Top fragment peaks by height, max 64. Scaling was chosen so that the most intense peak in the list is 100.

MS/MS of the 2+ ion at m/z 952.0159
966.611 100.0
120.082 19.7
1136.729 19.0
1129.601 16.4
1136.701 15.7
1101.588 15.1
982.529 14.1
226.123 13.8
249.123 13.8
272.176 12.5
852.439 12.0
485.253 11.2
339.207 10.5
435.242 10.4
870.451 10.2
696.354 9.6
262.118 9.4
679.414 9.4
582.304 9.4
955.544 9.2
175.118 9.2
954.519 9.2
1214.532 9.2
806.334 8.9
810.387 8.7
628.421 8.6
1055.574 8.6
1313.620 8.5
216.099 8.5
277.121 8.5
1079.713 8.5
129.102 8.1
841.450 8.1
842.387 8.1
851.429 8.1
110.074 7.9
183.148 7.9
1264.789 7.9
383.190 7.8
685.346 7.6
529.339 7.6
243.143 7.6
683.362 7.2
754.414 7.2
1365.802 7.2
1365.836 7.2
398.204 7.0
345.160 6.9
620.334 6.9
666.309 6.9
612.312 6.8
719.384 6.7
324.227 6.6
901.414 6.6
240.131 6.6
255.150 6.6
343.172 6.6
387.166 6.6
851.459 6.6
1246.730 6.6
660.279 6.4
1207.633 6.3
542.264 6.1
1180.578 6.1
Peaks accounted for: 175.118 -> y1 +R, 529.339 -> y4 +QLL, 628.421 -> y5 +V, 966.611 -> y8 +PQI, 1079.713 -> y9 +I, 1136.701 -> y10 +G, 1264.789 -> y11 +Q, 1365.836 -> y12 +T, 277.121 -> b2 +EF, 806.334 -> b7-H2O, 249.123 -> a2, 339.207 -> int IPQ, 120.082 -> imm(F)
Candidates:
  EFFNTQGIPQIVQLLR (0.99)
Elemental formula: C88H139N23O24
Monoisotopic mass: 1902.0363 Da
Share of listed intensity explained: 34%
Bond coverage: 9 of 15
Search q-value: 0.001
Protein: Armadillo repeat-containing protein 3 (Armc3, A2AU72)
Position in protein: 351-366
Species: Mus musculus
Order not shown by the fragments: E1-F2, F3-N4, P9-I11, Q13-L15

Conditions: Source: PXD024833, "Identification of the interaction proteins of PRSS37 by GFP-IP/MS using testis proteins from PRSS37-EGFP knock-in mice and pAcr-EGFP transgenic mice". The sample is from Mus musculus. Experimental condition: material: testis; genotype: pAcr-EGFP transgenic; extract: anti-GFP immunoprecipitation. Proteins were cut into peptides with trypsin. Acquisition instrument: TripleTOF 5600.